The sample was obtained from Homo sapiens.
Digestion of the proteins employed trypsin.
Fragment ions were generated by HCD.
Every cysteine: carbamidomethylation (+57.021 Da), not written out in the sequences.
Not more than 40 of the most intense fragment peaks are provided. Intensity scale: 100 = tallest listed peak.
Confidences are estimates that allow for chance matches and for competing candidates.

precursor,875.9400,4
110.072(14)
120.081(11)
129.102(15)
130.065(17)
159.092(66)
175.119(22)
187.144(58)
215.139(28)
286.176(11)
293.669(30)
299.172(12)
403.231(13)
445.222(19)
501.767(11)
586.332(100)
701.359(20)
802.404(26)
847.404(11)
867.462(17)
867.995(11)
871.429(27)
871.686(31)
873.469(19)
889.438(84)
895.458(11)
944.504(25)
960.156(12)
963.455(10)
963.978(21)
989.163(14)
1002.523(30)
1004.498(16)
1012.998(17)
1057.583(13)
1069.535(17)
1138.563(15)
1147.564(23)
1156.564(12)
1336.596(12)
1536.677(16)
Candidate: SSTFLSHSISNQANVHQSVISSWLSTDPAKDR isolated at M+1 (prob. 0.90)
Modified residues: none
Formula: C150H235N45O52
Theoretical neutral mass: 3498.7128 Da
Explained intensity: 67%
From protein: Nucleoporin Nup43 (NUP43, Q8NFH3)
Protein positions: 308-339
Taxon: Homo sapiens
Neutral mass: 3499.731 Da (M+1 peak)
Residues whose order the peaks leave open: S1-S8, I9-V15, Q17-S18, A29-D31
Peak identities: {"110.07": "immonium H", "120.08": "immonium F", "159.09": "immonium W", "175.12": "y1", "293.67": "y5++", "445.22": "y8++", "501.77": "y9++", "586.33": "y5", "701.36": "y6", "802.40": "y7", "847.40": "b8", "871.43": "parent-NH3++++", "871.69": "parent-NH3++++ iso1", "889.44": "y8", "895.46": "y16++", "963.46": "b18++", "963.98": "y17++", "1002.52": "y9", "1004.50": "b28+++", "1013.00": "b19++", "1069.54": "b20++", "1147.56": "b22-H2O++", "1156.56": "b22++"}